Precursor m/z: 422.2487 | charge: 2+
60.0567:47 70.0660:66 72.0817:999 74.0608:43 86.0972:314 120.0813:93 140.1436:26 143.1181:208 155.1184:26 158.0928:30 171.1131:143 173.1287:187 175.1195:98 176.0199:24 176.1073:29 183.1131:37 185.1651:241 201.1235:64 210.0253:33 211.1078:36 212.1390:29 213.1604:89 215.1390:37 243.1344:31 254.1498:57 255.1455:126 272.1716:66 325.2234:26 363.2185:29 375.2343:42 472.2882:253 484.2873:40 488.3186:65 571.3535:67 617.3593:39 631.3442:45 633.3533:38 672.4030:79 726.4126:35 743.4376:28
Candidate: VLEVIDR, probability 0.25; VLVDLER, probability 0.25; another sequence or form, probability 0.50
Another sequence also explains some of the peaks.
Precursor neutral mass: 842.483 Da
Annotated peaks (top candidate):
60.0567 47 unassigned
70.0660 66 unassigned
72.0817 999 immonium V
74.0608 43 unassigned
86.0972 314 immonium L/I
120.0813 93 unassigned
140.1436 26 unassigned
143.1181 208 unassigned
155.1184 26 unassigned
158.0928 30 y1-NH3
171.1131 143 unassigned
173.1287 187 unassigned
175.1195 98 y1
176.0199 24 unassigned
176.1073 29 unassigned
183.1131 37 unassigned
185.1651 241 a2
201.1235 64 unassigned
210.0253 33 unassigned
211.1078 36 unassigned
212.1390 29 unassigned
213.1604 89 b2
215.1390 37 int(LE-CO)
243.1344 31 int(LE)
254.1498 57 unassigned
255.1455 126 unassigned
272.1716 66 unassigned
325.2234 26 unassigned
363.2185 29 unassigned
375.2343 42 unassigned
472.2882 253 unassigned
484.2873 40 y4-H2O
488.3186 65 unassigned
571.3535 67 unassigned
617.3593 39 unassigned
631.3442 45 y5
633.3533 38 unassigned
672.4030 79 unassigned
726.4126 35 y6-H2O
743.4376 28 unassigned

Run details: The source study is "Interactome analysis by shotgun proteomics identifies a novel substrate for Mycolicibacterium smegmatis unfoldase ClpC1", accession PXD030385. Taxon: Mycolicibacterium smegmatis MC2 155. Experimental condition: strain: MC2155; treatment: anti-FLAG co-immunoprecipitation. Peptides were produced with trypsin as the protease. Instrument of acquisition: Q Exactive.